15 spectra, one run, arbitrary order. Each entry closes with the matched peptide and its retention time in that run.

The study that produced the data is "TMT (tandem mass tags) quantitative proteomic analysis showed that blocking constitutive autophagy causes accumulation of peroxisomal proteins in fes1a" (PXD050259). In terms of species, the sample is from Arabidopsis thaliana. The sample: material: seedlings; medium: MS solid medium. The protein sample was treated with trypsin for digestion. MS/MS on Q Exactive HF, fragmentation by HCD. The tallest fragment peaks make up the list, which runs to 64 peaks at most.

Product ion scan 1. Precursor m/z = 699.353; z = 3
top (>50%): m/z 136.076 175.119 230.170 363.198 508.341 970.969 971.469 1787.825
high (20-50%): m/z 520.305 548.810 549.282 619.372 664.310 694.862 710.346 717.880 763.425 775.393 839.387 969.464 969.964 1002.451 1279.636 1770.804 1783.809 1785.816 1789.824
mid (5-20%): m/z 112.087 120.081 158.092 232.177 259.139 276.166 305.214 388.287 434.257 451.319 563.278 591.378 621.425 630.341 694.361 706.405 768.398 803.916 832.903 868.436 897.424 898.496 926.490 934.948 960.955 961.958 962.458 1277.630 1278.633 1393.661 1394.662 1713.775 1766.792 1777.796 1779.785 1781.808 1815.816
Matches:
#1 [+304.2071]-SQVSGYM[+15.9949]GDDDLGK[+304.2071] - 99%
Fragment matches: 136.076 Imm-Y, 305.214 intact tag, 451.319 y1, 508.341 y2, 520.305 b2, 591.378 a3, 619.372 b3, 621.425 y3, 706.405 b4, 763.425 b5, 898.496 a6, 926.490 b6
RT: 46.9 min

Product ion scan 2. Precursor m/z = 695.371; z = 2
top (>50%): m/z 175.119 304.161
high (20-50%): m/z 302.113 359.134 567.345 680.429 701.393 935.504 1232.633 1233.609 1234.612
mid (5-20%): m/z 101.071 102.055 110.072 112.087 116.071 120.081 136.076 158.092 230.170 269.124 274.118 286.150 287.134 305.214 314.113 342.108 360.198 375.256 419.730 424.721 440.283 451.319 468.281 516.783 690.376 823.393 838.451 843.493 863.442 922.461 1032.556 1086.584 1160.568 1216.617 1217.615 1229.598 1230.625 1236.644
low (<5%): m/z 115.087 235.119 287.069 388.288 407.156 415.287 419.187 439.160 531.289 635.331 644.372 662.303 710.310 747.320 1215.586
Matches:
#1 [+304.2071]-YVIYQDER - 99%
Fragment matches: 101.071 Imm-Q, 102.055 Imm-E, 112.087 Imm-R-NH3, 136.076 Imm-Y, 158.092 y1-NH3, 175.119 y1, 286.150 y2-H2O, 287.134 y2-NH3, 304.161 y2, 305.214 intact tag, 407.156 internal YQD, 419.187 y3, 440.283 a1, 468.281 b1, 567.345 b2, 680.429 b3, 710.310 y5, 823.393 y6, 843.493 b4, 922.461 y7, 1086.584 b6
RT: 48.8 min

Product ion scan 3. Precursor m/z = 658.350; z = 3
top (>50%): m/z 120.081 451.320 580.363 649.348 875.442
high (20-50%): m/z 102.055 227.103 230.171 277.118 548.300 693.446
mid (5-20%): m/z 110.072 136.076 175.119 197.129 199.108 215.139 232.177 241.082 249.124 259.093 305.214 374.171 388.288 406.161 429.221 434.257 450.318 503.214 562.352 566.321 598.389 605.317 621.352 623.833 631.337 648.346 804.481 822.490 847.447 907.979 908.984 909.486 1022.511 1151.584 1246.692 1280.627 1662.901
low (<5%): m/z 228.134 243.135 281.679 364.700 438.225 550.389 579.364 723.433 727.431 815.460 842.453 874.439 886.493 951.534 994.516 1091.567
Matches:
#1 [+304.2071]-ENTPEFEELEK[+304.2071] - 99%
Fragment matches: 102.055 Imm-E, 120.081 Imm-F, 199.108 internal TP, 215.139 internal EL-CO, 227.103 internal PE, 241.082 internal EE-H2O, 243.135 internal EL, 249.124 internal EF-CO, 259.093 internal EE, 277.118 internal EF, 281.679 y2-H2O++, 305.214 intact tag, 374.171 internal PEF, 406.161 internal EFE, 434.257 b1, 451.320 y1, 503.214 internal PEFE, 548.300 b2, 562.352 y2-H2O, 580.363 y2, 605.317 y7-H2O++, 621.352 a3, 631.337 b3-H2O, 649.348 b3, 693.446 y3, 804.481 y4-H2O, 822.490 y4, 847.447 a5, 875.442 b5, 951.534 y5, 994.516 a6, 1022.511 b6
RT: 64.3 min

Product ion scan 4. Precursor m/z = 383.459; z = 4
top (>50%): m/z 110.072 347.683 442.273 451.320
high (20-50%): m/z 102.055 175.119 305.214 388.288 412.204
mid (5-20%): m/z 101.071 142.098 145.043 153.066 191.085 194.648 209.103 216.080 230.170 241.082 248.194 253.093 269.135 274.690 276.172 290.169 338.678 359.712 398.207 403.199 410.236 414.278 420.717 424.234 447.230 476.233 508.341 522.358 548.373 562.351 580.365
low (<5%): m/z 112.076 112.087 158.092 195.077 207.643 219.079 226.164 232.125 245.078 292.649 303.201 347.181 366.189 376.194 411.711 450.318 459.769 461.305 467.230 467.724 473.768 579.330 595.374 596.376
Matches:
#1 [+304.2071]-HHDEQEK[+304.2071] - 99%
Fragment matches: 101.071 Imm-Q, 102.055 Imm-E, 110.072 Imm-H, 226.164 y1++, 232.125 b3+++, 245.078 internal DE, 253.093 internal HD, 290.169 b2++, 305.214 intact tag, 338.678 b3-H2O++, 347.683 b3++, 403.199 b4-H2O++, 412.204 b4++, 414.278 a1, 442.273 b1, 451.320 y1, 467.230 b5-H2O++, 467.724 b5-NH3++, 476.233 b5++, 562.351 y2-H2O, 579.330 b2, 580.365 y2
RT: 11.7 min

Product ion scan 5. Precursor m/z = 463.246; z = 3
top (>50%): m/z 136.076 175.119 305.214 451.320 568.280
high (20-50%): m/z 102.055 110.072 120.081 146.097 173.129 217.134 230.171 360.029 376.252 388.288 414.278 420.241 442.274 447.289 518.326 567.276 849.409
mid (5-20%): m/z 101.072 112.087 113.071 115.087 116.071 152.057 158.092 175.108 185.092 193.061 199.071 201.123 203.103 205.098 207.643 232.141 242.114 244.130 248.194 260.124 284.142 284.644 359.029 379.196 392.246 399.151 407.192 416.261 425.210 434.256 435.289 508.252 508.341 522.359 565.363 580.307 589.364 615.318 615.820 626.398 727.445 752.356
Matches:
#1 [+304.2071]-HPPGDEIYR - 98%
Fragment matches: 102.055 Imm-E, 110.072 Imm-H, 112.087 Imm-R-NH3, 136.076 Imm-Y, 158.092 y1-NH3, 175.119 y1, 305.214 intact tag, 399.151 internal PGDE, 414.278 a1, 425.210 y7++, 442.274 b1, 580.307 y4, 752.356 y6, 849.409 y7
RT: 28.3 min

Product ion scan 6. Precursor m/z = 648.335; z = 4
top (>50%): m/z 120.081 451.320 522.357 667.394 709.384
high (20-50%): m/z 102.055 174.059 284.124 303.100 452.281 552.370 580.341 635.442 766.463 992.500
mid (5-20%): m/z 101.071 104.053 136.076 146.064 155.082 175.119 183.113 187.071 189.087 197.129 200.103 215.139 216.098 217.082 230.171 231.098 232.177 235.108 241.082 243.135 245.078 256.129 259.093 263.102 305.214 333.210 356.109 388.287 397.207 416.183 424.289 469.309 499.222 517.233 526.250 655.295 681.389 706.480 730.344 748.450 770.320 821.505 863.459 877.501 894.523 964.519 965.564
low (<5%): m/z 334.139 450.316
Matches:
#1 [+304.2071]-FQEPGEIEEDFAQVDTK[+304.2071] - 99%
Fragment matches: 101.071 Imm-Q, 102.055 Imm-E, 120.081 Imm-F, 155.082 internal PG, 187.071 internal GE, 189.087 internal DT-CO, 200.103 internal AQ, 215.139 internal EI-CO, 217.082 internal DT, 231.098 internal EE-CO, 235.108 internal DF-CO, 241.082 internal EE-H2O, 243.135 internal EI, 245.078 internal ED, 259.093 internal EE, 263.102 internal DF, 284.124 internal EPG, 305.214 intact tag, 334.139 internal DFA, 397.207 internal PGEI, 424.289 a1, 451.320 y1, 452.281 b1, 526.250 internal PGEIE, 552.370 y2, 580.341 b2, 655.295 internal PGEIEE, 667.394 y3, 681.389 a3, 709.384 b3, 748.450 y4-H2O, 766.463 y4, 863.459 b5, 877.501 y5-NH3, 894.523 y5, 965.564 y6, 992.500 b6
RT: 76.0 min

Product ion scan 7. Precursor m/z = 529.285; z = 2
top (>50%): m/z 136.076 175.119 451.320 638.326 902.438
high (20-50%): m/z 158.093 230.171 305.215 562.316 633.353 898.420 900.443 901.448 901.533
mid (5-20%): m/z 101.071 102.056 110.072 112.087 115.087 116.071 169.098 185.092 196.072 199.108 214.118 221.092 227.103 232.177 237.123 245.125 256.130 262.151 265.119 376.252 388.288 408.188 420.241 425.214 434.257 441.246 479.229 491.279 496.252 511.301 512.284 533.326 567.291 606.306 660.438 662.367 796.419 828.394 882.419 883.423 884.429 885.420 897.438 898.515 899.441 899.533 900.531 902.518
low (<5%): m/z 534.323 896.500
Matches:
#1 [+304.2071]-DAAAYSR - 99%
Fragment matches: 112.087 Imm-R-NH3, 136.076 Imm-Y, 158.093 y1-NH3, 175.119 y1, 214.118 internal AAA, 245.125 y2-NH3, 262.151 y2, 305.215 intact tag, 408.188 y3-NH3, 420.241 b1, 425.214 y3, 479.229 y4-NH3, 491.279 b2, 496.252 y4, 534.323 a3, 562.316 b3, 567.291 y5, 633.353 b4, 638.326 y6, 796.419 b5
RT: 20.1 min

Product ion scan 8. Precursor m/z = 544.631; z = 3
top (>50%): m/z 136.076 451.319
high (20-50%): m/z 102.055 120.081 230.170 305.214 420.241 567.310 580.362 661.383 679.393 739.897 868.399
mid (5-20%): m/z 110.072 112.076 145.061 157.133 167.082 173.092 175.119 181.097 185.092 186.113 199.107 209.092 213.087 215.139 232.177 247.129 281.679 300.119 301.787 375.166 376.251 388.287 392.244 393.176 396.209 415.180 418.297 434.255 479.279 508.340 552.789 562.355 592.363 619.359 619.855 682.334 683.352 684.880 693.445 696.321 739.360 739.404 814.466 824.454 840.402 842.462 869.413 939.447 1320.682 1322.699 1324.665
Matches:
#1 [+304.2071]-DFDGEALEK[+304.2071] - 99%
Fragment matches: 102.055 Imm-E, 120.081 Imm-F, 281.679 y2-H2O++, 305.214 intact tag, 392.244 a1, 420.241 b1, 451.319 y1, 562.355 y2-H2O, 567.310 b2, 580.362 y2, 682.334 b3, 693.445 y3, 739.360 b4, 840.402 a5, 868.399 b5
RT: 57.0 min

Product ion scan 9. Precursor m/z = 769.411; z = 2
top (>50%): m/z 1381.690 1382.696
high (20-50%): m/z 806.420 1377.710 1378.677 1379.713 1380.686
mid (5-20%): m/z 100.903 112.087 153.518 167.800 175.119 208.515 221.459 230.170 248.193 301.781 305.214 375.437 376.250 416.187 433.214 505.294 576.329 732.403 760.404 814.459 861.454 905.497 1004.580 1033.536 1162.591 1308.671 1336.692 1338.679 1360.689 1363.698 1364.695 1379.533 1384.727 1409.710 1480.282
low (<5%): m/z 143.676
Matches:
#1 [+304.2071]-AEATEVVTGSNR - 99%
Fragment matches: 112.087 Imm-R-NH3, 175.119 y1, 305.214 intact tag, 376.250 b1, 416.187 y4-NH3, 433.214 y4, 505.294 b2, 576.329 b3, 732.403 y7, 760.404 precursor-H2O++, 806.420 b5, 861.454 y8, 905.497 b6, 1033.536 y10, 1162.591 y11, 1363.698 b11
RT: 35.1 min

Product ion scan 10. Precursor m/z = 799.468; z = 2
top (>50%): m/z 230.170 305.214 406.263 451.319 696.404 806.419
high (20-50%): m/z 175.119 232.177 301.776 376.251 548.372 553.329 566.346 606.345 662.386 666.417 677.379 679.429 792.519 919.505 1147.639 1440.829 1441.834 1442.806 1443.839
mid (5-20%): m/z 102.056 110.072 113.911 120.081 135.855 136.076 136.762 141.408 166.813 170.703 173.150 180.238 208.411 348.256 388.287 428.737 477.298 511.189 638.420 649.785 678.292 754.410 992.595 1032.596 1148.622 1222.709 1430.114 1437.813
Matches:
#1 [+304.2071]-ATEAEILDK[+304.2071] - 99%
Fragment matches: 102.056 Imm-E, 305.214 intact tag, 348.256 a1, 376.251 b1, 451.319 y1, 477.298 b2, 566.346 y2, 606.345 b3, 677.379 b4, 679.429 y3, 792.519 y4, 806.419 b5, 919.505 b6, 992.595 y6, 1032.596 b7
RT: 58.1 min

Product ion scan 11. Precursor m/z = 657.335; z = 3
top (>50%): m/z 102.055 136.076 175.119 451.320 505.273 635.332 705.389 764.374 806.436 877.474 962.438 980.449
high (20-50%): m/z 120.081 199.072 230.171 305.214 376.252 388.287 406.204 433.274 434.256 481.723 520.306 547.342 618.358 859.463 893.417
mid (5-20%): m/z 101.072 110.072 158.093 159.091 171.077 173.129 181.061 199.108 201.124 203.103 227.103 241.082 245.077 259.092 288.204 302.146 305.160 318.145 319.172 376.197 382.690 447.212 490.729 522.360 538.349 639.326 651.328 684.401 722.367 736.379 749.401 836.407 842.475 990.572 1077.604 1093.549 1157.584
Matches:
#1 [+304.2071]-AGSDEESLATSIVSSGR - 99%
Fragment matches: 102.055 Imm-E, 158.093 y1-NH3, 173.129 internal SL-CO, 175.119 y1, 201.124 internal SL, 241.082 internal EE-H2O, 245.077 internal DE, 259.092 internal EE, 302.146 y3-NH3, 305.214 intact tag, 319.172 y3, 376.252 b1, 406.204 y4, 433.274 b2, 505.273 y5, 520.306 b3, 618.358 y6, 635.332 b4, 705.389 y7, 736.379 a5, 764.374 b5, 806.436 y8, 859.463 y9-H2O, 877.474 y9, 893.417 b6, 962.438 b7-H2O, 980.449 b7
RT: 63.6 min

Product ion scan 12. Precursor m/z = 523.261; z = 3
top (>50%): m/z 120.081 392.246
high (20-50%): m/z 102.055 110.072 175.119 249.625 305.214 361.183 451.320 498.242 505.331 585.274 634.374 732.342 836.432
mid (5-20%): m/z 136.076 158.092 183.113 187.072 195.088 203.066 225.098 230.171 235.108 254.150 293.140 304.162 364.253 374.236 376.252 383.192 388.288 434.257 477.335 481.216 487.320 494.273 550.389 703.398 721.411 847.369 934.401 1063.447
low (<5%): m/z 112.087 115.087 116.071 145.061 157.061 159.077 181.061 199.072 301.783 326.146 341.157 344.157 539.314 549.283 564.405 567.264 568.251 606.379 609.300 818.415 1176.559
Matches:
#1 [+304.2071]-SLESDFSHGER - 99%
Fragment matches: 102.055 Imm-E, 110.072 Imm-H, 112.087 Imm-R-NH3, 120.081 Imm-F, 158.092 y1-NH3, 159.077 internal GE-CO, 175.119 y1, 187.072 internal GE, 195.088 internal HG, 203.066 internal SD, 225.098 internal SH, 235.108 internal FS, 249.625 y4++, 293.140 y5++, 304.162 y2, 305.214 intact tag, 344.157 y3-NH3, 361.183 y3, 364.253 a1, 392.246 b1, 477.335 a2, 481.216 y4-NH3, 487.320 b2-H2O, 498.242 y4, 505.331 b2, 567.264 y5-H2O, 568.251 y5-NH3, 585.274 y5, 606.379 a3, 634.374 b3, 703.398 b4-H2O, 721.411 b4, 732.342 y6, 818.415 b5-H2O, 836.432 b5, 847.369 y7, 934.401 y8, 1063.447 y9
RT: 41.6 min

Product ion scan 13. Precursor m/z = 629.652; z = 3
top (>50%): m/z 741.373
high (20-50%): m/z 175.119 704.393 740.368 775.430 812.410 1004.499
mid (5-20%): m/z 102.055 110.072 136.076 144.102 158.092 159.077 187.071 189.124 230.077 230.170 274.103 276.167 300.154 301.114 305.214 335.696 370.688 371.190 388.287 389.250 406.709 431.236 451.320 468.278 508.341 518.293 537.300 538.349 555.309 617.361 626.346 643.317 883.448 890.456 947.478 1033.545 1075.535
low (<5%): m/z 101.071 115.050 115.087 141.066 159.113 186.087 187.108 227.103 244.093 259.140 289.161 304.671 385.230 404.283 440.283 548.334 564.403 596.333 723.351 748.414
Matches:
#1 [+304.2071]-YSADAAGGDASVELTR - 99%
Fragment matches: 102.055 Imm-E, 115.050 internal GG, 136.076 Imm-Y, 141.066 internal SA-H2O, 158.092 y1-NH3, 159.077 internal SA, 159.113 internal SV-CO, 175.119 y1, 186.087 internal AGG, 187.071 internal AD, 187.108 internal SV, 230.077 internal GGD, 244.093 internal GDA, 259.140 y2-NH3, 274.103 internal SAD, 276.167 y2, 301.114 internal AGGD, 305.214 intact tag, 389.250 y3, 440.283 a1, 468.278 b1, 518.293 y4, 537.300 b2-H2O, 555.309 b2, 617.361 y5, 626.346 b3, 704.393 y6, 741.373 b4, 775.430 y7, 812.410 b5, 883.448 b6, 890.456 y8, 947.478 y9, 1004.499 y10, 1075.535 y11
RT: 48.2 min

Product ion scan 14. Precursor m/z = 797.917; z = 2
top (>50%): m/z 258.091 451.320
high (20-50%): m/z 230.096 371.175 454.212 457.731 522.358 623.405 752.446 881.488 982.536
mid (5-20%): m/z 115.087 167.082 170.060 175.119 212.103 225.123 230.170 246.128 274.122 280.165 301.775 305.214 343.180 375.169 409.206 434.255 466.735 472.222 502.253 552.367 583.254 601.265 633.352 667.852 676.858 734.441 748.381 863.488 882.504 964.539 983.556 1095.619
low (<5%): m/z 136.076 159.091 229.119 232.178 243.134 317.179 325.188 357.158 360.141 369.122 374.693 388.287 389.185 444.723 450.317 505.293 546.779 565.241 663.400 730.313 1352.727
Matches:
#1 [+42.0106]-SIPC[+57.0215]LTEETAK[+304.2071] - 99%
Fragment matches: 225.123 b2-H2O, 243.134 b2, 305.214 intact tag, 357.158 internal C[+57.0215]LT-H2O, 360.141 internal TEE, 371.175 internal IPC[+57.0215], 375.169 internal C[+57.0215]LT, 451.320 y1, 472.222 internal PC[+57.0215]LT, 522.358 y2, 601.265 internal PC[+57.0215]LTE, 623.405 y3, 667.852 y9-H2O++, 676.858 y9++, 734.441 y4-H2O, 752.446 y4, 863.488 y5-H2O, 881.488 y5, 982.536 y6, 1095.619 y7
RT: 69.2 min

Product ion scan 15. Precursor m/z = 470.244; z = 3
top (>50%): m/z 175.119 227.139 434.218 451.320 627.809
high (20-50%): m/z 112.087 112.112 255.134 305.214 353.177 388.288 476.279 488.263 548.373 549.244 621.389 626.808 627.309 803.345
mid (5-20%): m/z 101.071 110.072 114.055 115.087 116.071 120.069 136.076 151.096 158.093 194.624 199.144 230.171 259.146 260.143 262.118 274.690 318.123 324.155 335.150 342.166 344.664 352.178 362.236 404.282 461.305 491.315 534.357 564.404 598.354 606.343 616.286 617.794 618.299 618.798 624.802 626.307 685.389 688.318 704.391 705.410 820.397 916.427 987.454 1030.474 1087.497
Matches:
#1 [+304.2071]-GNLDRDVC[+57.0215]R - 90%
Fragment matches: 112.087 Imm-R-NH3, 158.093 y1-NH3, 175.119 y1, 305.214 intact tag, 318.123 y2-NH3, 335.150 y2, 344.664 y5-NH3++, 353.177 y5++, 362.236 b1, 434.218 y3, 476.279 b2, 488.263 b6++, 549.244 y4, 688.318 y5-NH3, 704.391 b4, 803.345 y6-NH3, 916.427 y7-NH3, 1030.474 y8-NH3
RT: 24.2 min